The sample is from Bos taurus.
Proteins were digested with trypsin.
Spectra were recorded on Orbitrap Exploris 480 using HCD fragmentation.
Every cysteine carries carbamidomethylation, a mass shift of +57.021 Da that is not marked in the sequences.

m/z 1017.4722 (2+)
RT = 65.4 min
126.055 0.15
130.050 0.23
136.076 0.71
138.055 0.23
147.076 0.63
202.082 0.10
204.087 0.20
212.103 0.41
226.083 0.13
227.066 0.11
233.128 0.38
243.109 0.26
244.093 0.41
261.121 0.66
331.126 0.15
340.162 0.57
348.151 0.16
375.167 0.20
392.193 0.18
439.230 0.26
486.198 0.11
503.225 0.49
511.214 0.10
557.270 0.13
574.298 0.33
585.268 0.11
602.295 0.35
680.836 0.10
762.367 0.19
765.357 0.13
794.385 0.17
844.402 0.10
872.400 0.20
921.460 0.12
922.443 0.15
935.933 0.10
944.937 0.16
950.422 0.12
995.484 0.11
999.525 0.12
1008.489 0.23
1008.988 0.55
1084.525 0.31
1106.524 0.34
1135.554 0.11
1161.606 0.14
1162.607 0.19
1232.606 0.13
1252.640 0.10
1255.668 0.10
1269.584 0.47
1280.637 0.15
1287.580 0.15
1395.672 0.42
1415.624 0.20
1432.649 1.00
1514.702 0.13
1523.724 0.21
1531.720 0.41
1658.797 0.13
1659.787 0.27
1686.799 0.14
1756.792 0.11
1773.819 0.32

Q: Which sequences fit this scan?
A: YPNQVYYRPVDQYSNQ (confidence 99%)

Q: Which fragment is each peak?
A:
147.08  y1
348.15  y3
511.21  y4
950.42  y8
1106.52  y9
1269.58  y10
1432.65  y11
1531.72  y12
1659.79  y13
935.93  y15++
261.12  b2
375.17  b3
503.23  b4
602.30  b5
765.36  b6
1084.53  b8
1280.64  b10
1395.67  b11
1523.72  b12
762.37  b12++
1686.80  b13
1773.82  b14
130.05  y1-NH3
244.09  y2-NH3
331.13  y3-NH3
1415.62  y11-NH3
1514.70  y12-NH3
243.11  b2-H2O
486.20  b4-NH3
585.27  b5-NH3
1756.79  b14-NH3
233.13  a2
574.30  a5
1252.64  a10
1658.80  a13
202.08  int SN
212.10  int PN
340.16  int PNQ
439.23  int PNQV
136.08  imm(Y)

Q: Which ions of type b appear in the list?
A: b2, b3, b4, b5, b6, b8, b10, b11, b12, b13 and b14.

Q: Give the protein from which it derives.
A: Major prion protein (PRNP, P10279), residues 168 to 183; the same sequence is also encoded elsewhere (other genes: 3).